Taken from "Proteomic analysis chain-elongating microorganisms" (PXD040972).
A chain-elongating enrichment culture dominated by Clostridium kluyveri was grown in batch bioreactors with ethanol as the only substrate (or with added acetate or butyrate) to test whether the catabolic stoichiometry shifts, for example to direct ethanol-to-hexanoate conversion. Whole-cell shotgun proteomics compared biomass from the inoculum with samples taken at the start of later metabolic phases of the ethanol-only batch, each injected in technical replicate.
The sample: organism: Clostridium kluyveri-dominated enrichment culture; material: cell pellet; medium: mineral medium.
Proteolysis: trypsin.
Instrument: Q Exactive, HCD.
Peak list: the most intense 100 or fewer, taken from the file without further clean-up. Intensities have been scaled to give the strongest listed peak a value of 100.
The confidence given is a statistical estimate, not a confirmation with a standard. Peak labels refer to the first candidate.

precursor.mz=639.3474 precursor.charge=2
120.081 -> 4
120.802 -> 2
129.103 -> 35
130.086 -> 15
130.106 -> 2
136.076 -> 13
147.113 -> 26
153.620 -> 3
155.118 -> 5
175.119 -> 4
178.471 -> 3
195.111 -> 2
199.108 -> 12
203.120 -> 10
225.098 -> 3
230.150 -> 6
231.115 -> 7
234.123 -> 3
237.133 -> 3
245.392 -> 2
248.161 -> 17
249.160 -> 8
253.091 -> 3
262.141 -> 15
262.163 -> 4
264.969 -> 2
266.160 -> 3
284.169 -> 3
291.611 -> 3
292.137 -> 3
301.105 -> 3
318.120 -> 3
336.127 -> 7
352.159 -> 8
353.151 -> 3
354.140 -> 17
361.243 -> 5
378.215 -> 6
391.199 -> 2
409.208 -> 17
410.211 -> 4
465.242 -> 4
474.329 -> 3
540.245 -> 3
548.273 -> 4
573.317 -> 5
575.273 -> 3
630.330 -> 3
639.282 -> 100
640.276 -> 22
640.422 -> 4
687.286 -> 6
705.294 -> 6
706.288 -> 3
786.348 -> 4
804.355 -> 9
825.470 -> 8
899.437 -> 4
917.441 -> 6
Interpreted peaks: 147.11 y1 | 248.16 y2 | 361.24 y3 | 474.33 y4 | 825.47 y7 | 354.14 b3 | 705.29 b6 | 353.15 b6++ | 804.36 b7 | 917.44 b8 | 129.10 y1-H2O | 130.09 y1-NH3 | 230.15 y2-H2O | 336.13 b3-H2O | 687.29 b6-H2O | 786.35 b7-H2O | 899.44 b8-H2O | 630.33 precursor-H2O++ | 225.10 int(SH) | 237.13 int(HV) | 253.09 int(HD) | 352.16 int(VHD) | 465.24 int(HDVI) | 130.11 y1-H2O iso1
Suggested sequence: ESHVHDVIITK
Reliability: secure
Elemental formula: C56H92N16O18
Precursor mass error: +2.1 ppm
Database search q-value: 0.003